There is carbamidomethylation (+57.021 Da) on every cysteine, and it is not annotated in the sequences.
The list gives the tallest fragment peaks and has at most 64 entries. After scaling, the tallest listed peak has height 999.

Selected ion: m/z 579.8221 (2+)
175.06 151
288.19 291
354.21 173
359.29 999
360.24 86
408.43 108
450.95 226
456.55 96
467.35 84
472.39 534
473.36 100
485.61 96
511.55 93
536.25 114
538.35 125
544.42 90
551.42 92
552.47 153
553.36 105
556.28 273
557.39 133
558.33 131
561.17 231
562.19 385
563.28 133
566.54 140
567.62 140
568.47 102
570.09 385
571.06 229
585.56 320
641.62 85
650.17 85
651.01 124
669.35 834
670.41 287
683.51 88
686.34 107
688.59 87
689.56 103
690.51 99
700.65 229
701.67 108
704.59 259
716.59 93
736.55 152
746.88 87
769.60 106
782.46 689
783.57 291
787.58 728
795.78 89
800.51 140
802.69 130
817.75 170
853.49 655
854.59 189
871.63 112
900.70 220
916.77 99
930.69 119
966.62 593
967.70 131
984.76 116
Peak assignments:
- 175.06: y1 +R
- 288.19: y2 +I
- 359.29: y3 +A
- 472.39: y4 +L
- 585.56: y5 +L
- 700.65: y6 +D
- 787.58: y7 +S
- 900.70: y8 +I
- 450.95: y8 2+
- 800.51: b7
- 871.63: b8 +A
- 984.76: b9 +I
- 683.51: y6-NH3
- 769.60: y7-H2O
- 354.21: b3-H2O
- 556.28: b5-H2O
- 669.35: b6-H2O
- 782.46: b7-H2O
- 853.49: b8-H2O
- 966.62: b9-H2O
- 360.24: y3 isotope
- 473.36: y4 isotope
- 557.39: b5-H2O isotope
- 670.41: b6-H2O isotope
- 701.67: y6 isotope
- 783.57: b7-H2O isotope
- 854.59: b8-H2O isotope
- 967.70: b9-H2O isotope
Interpretation: EEISDLLAIR (prob. 99%)
Elemental formula: C50H87N13O18; Explained intensity: 64%; Bond coverage: 8 of 9; Observed mass: 1157.630 Da; Peptide ends: one end was not made by the enzyme

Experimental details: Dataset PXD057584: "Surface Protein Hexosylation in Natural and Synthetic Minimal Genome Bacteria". Species in the dataset: Mycoplasmoides genitalium G37 and Mycoplasma mycoides subsp. capri str. GM12. The study tests whether the surface protein hexosylation system, which uses hexoses cleaved from exogenous oligosaccharides, is conserved in minimal-genome mycoplasmas, including the synthetic minimal bacterium JCVI-Syn3A. Membrane-enriched proteins were digested and analysed by LC-MS/MS to find hexosylated peptides and sites. Conditions of this sample: strain: JCVI-Syn3A; material: membrane-enriched cell fraction; genotype: synthetic minimal genome; medium: SP4 medium with 3 mg/mL maltose; time: stationary phase; extract: trypsin/Lys-C digest, C18 cleanup. Proteolysis: trypsin. Tandem mass spectra were obtained on LTQ Orbitrap Velos Pro. Fragment m/z values are accurate only to about 0.5.